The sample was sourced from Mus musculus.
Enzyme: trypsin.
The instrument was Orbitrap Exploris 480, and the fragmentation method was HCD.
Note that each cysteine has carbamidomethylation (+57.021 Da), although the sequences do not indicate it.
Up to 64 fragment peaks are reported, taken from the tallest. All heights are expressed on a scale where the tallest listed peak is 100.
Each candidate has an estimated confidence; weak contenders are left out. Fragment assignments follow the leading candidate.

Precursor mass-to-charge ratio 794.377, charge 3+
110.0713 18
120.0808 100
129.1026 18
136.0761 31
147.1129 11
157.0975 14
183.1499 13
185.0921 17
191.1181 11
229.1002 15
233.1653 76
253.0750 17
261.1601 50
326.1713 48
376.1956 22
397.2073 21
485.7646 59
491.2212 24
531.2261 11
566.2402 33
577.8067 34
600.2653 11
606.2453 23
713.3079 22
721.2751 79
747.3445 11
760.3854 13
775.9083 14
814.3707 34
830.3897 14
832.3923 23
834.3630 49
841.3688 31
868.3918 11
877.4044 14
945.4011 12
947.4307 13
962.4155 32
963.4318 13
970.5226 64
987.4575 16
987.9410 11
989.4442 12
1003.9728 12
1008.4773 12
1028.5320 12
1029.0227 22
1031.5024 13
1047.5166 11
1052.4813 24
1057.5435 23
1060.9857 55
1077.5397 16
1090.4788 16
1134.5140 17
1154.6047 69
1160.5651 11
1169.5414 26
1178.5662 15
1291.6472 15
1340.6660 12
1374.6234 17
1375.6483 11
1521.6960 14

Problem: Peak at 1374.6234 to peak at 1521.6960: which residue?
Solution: That is a gap of 147.0726, so it matches phenylalanine (F) (residue mass 147.0684).

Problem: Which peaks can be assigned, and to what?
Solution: 376.1956 y4+ | 491.2212 y5+ | 606.2453 y6+ | 721.2751 y7+ | 834.3630 y8+ | 962.4155 y9+ | 1090.4788 y10+ | 1374.6234 y13+ | 1521.6960 y14+ | 987.4575 y18++ | 1060.9857 y19++ | 1134.5140 y20++ | 261.1601 b2+ | 1178.5662 b10+ | 1291.6472 b11+ | 945.4011 y9-NH3+ | 1052.4813 y19-NH3++ | 1160.5651 b10-H2O+ | 233.1653 a2+ | 110.0713 imm H | 120.0808 imm F

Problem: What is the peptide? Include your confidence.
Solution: IFFSDIHFGNIQQIN(+0.98)DDGSGR, 0.99

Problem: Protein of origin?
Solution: Prolow-density lipoprotein receptor-related protein 1 (Lrp1, Q91ZX7), residues 2256 to 2276.

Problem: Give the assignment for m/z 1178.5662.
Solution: It is b10+ at m/z 1178.5662: the first 10 residues (IFFSDIHFGN), charge 1+.